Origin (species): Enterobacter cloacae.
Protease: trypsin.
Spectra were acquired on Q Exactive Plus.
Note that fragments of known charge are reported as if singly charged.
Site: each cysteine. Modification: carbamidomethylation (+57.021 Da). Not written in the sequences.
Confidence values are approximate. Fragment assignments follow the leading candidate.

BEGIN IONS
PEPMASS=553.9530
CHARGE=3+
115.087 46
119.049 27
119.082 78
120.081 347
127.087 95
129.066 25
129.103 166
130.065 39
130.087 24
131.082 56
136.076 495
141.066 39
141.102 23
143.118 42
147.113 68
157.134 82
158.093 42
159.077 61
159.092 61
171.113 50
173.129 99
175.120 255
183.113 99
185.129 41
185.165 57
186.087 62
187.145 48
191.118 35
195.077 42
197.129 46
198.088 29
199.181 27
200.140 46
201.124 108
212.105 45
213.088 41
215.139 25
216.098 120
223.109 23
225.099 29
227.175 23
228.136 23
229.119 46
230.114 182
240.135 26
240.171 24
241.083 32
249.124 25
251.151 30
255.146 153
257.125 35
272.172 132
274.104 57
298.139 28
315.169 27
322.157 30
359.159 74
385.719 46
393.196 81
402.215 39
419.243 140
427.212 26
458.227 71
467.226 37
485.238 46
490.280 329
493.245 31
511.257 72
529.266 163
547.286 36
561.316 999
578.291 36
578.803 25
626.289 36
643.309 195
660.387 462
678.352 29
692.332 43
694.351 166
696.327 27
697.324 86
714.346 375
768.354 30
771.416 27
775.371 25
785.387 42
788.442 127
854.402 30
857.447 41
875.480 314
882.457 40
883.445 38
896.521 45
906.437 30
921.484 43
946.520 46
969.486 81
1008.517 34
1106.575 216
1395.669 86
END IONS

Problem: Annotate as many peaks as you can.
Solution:
- 175.120: y1 +R
- 272.172: y2 +P
- 419.243: y3 +F
- 490.280: y4 +A
- 561.316: y5 +A
- 660.387: y6 +V
- 788.442: y7 +Q
- 875.480: y8 +S
- 946.520: y9 +A
- 230.114: b2 +TQ
- 359.159: b3 +E
- 458.227: b4 +V
- 529.266: b5 +A
- 643.309: b6 +N
- 714.346: b7 +A
- 785.387: b8 +A
- 158.093: y1-NH3
- 255.146: y2-NH3
- 402.215: y3-NH3
- 771.416: y7-NH3
- 212.105: b2-H2O
- 213.088: b2-NH3
- 511.257: b5-H2O
- 697.324: b7-NH3
- 768.354: b8-NH3
- 854.402: b9-H2O
- 131.082: int AS-CO
- 141.066: int AS-H2O
- 143.118: int VA-CO
- 159.077: int AS
- 171.113: int VA
- 186.087: int AN
- 198.088: int SQ-H2O
- 200.140: int QV-CO
- 201.124: int EV-CO
- 216.098: int SQ
- 228.136: int QV
- 229.119: int EV
- 257.125: int ANA
- 315.169: int SQV
- 120.081: Imm-F

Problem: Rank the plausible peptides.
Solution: TQEVANAASQVAAFPR (confident)